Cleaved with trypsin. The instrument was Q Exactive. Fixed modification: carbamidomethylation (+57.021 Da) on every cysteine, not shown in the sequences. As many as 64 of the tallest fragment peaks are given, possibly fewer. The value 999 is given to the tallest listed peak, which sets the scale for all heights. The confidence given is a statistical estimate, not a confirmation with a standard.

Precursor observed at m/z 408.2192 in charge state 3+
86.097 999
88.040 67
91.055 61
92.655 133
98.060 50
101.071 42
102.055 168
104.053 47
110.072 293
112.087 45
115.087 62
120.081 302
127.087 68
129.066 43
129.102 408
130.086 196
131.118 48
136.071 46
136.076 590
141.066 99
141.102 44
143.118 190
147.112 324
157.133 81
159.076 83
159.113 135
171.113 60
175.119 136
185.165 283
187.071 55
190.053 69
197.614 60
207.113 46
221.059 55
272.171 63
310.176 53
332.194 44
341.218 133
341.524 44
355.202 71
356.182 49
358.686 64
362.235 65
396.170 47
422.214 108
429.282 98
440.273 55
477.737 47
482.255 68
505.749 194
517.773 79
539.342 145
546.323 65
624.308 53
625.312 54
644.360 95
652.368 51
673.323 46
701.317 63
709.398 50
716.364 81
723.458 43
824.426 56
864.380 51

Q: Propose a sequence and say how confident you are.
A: VIGEDGRSVYK (confidence 99%)

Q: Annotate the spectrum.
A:
ion	m/z
L/I immonium	86.097
Y immonium	136.076
y1-H2O	129.102
y1	147.112
a2	185.165
y1-NH3	130.086
y9²⁺	505.749
E immonium	102.055
y6²⁺	355.202
D immonium	88.040
y7	824.426
y2	310.176
y6	709.398
R-NH3 immonium	112.087